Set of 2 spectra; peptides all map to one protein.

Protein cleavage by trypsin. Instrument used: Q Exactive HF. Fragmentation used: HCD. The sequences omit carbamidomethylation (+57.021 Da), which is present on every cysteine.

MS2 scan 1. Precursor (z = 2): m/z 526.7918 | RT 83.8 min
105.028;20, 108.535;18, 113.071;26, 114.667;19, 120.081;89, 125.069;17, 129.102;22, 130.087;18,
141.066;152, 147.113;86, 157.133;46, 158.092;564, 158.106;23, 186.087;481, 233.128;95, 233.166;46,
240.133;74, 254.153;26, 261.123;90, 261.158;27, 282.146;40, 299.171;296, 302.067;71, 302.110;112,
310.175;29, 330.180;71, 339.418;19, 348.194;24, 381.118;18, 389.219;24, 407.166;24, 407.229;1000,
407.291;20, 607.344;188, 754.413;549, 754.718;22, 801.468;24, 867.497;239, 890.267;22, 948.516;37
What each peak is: 147.113: y1 +K, 310.175: y2 +Y, 407.229: y3 +P, 607.344: y5 +SI, 754.413: y6 +F, 867.497: y7 +I, 186.087: b2 +NA, 299.171: b3 +I, 129.102: y1-H2O, 130.087: y1-NH3, 389.219: y3-H2O, 282.146: b3-NH3, 158.092: a2, 233.128: internal-PY-CO, 233.166: internal-IF-CO, 261.123: internal-PY, 261.158: internal-IF, 330.180: internal-IFS-H2O, 348.194: internal-IFS, 120.081: F immonium
Possible identities: {"NAIFSIPYK": 0.99}

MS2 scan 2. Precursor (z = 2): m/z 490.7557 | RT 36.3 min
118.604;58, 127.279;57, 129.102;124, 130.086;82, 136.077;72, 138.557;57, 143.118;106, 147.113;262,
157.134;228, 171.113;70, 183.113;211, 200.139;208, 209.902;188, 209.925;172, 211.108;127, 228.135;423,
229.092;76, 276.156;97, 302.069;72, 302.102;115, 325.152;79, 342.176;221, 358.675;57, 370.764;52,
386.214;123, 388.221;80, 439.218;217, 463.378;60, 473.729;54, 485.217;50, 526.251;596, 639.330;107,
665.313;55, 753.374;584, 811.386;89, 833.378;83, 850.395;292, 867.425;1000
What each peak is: 147.113: y1 +K, 276.156: y2 +E, 439.218: y3 +Y, 526.251: y4 +S, 639.330: y5 +L, 753.374: y6 +N, 867.425: y7 +N, 228.135: b2 +IN, 342.176: b3 +N, 129.102: y1-H2O, 130.086: y1-NH3, 850.395: y7-NH3, 211.108: b2-NH3, 325.152: b3-NH3, 200.139: a2, 229.092: internal-NN, 136.077: Y immonium
Possible identities: {"INNLSYEK": 0.99}

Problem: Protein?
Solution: Acetate kinase (ackA, A0A3S6QMF0, Liquorilactobacillus hordei).

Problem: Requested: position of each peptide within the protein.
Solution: INNLSYEK (55-62), NAIFSIPYK (157-165).

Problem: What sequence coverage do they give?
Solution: Sequence coverage: 17/393 residues, 4%.